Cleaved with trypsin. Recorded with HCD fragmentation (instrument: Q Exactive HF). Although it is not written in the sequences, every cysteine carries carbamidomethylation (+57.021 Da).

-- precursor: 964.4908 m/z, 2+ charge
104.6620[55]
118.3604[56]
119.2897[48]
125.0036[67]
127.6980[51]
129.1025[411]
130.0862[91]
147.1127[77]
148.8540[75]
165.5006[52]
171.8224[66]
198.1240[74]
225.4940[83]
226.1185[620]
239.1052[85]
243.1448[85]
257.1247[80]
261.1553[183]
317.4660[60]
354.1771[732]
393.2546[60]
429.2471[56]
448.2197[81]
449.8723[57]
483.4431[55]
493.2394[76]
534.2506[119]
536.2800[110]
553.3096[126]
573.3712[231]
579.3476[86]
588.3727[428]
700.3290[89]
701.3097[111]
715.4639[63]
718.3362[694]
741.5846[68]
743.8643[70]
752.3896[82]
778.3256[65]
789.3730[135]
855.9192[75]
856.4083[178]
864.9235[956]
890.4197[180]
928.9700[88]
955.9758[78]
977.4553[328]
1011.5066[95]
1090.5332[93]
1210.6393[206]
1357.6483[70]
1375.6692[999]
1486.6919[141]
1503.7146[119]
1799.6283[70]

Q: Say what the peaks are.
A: y1 147.1127; y2 261.1553; y5 534.2506; y7 718.3362; y8 789.3730; y9 890.4197; y10 977.4553; y11 1090.5332; y14 1375.6692; y15 1503.7146; y17++ 864.9235; y18++ 928.9700; b5 553.3096; b12 1210.6393; y1-H2O 129.1025; y1-NH3 130.0862; y2-H2O 243.1448; y7-H2O 700.3290; y7-NH3 701.3097; y14-H2O 1357.6483; y15-NH3 1486.6919; y17-H2O++ 855.9192; y17-NH3++ 856.4083; b5-NH3 536.2800; prec-NH3++ 955.9758; internal-PQ-CO 198.1240; internal-PQ 226.1185; internal-QQ 257.1247; internal-PQQ 354.1771

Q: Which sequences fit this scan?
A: AKPQQPSTLSTAPSGSENK (prob. 0.99)